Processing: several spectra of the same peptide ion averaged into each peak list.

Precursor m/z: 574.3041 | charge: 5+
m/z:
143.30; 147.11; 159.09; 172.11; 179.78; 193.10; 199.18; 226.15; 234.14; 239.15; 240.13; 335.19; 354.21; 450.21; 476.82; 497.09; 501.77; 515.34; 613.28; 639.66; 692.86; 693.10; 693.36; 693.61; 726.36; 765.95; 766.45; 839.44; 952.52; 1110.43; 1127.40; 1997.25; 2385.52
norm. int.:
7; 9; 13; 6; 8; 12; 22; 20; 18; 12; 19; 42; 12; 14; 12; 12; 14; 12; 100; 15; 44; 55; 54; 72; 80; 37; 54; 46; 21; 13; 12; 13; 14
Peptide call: VGYM(ox)HWYQQKPGKAPKLLIYDTSK - 55% or VGYMHW(ox)YQQKPGKAPKLLIYDTSK - 20% or VGYMH(ox)WYQQKPGKAPKLLIYDTSK - 10%
These differ only in where the modification sits.
Fragment annotation (best match):
y1	147.11
y3-H2O 2+	159.09
internal-KP	226.15
y2	234.14
y3	335.19
internal-QKP	354.21
y4	450.21
y5	613.28
y6	726.36
y14 2+	765.95
y14 2+ iso1	766.45
y7	839.44
y8	952.52

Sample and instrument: For these spectra the fragmentation method was HCD.